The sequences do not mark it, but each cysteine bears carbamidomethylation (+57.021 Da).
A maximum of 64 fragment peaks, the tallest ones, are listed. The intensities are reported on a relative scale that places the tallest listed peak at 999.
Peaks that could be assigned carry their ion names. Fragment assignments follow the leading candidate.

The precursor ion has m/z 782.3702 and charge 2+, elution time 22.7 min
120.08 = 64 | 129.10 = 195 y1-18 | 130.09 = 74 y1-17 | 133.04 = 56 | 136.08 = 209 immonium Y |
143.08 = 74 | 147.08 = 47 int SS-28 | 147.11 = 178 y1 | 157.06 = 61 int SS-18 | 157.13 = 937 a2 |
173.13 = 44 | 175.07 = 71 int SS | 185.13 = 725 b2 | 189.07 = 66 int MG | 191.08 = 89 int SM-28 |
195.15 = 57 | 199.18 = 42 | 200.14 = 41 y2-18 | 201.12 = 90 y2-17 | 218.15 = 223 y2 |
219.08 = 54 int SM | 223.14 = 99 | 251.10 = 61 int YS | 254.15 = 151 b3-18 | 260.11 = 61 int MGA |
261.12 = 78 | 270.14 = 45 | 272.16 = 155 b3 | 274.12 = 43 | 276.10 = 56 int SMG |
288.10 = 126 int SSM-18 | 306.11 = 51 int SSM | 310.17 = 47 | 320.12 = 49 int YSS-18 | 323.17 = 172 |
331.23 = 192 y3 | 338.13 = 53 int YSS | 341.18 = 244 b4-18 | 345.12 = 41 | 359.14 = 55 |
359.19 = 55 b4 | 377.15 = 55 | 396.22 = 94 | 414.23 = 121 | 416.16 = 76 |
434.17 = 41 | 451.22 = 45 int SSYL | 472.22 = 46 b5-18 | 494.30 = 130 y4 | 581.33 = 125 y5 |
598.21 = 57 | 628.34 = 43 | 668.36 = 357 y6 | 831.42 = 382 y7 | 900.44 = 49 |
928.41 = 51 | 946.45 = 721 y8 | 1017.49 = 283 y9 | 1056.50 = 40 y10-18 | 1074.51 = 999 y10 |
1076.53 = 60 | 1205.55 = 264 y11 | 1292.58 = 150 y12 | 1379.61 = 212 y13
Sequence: ALSSMGAN(+0.98)YSSYLAK (prob. 0.99)
Chemical formula: C68H106N16O24S; Theoretical neutral mass: 1562.7287 Da; Precursor mass error: -1.8 ppm; Cleavages seen: 13 of 14; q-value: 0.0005; Protein: Troponin T, fast skeletal muscle (TNNT3, P45378); Protein positions: 157-171

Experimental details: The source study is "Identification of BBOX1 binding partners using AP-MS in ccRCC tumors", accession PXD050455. The sample material stems from Homo sapiens. Digestion enzyme: trypsin. Spectra were acquired by HCD fragmentation; the instrument was Q Exactive HF.